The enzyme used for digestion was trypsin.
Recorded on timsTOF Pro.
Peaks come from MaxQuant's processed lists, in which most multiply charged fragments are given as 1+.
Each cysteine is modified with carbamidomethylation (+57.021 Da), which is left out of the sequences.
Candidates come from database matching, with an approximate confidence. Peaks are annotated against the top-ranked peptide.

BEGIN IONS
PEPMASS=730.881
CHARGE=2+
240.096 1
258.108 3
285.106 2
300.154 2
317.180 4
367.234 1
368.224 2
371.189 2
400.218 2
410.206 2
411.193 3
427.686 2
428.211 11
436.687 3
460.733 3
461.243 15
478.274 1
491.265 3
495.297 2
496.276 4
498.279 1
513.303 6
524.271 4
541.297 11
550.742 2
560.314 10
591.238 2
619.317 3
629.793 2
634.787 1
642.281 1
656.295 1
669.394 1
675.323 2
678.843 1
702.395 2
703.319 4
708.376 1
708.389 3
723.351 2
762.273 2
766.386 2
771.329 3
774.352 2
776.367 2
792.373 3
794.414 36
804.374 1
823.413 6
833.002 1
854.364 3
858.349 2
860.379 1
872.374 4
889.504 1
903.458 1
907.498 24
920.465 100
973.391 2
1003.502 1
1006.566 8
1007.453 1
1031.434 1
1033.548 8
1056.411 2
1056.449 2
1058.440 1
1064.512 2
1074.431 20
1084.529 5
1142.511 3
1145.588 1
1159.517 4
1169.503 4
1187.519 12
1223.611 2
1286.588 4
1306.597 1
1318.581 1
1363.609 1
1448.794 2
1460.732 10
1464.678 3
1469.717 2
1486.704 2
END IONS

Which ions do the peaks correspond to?
491.265 (y4); 619.317 (y5 +Q); 766.386 (y6 +F); 823.413 (y7 +G); 920.465 (y8 +P); 460.733 (y8^2); 1033.548 (y9 +I); 300.154 (b3 +GLE); 428.211 (b4 +Q); 541.297 (b5 +I); 410.206 (b4-H2O); 411.193 (b4-NH3); 524.271 (b5-NH3); 400.218 (a4); 513.303 (a5); 371.189 (int LEQ); 703.319 (int PGFQCL)

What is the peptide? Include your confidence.
GLEQIPGFQCLAK
ID confidence: 0.99
Other candidates: none found

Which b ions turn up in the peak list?
b3, b4 and b5.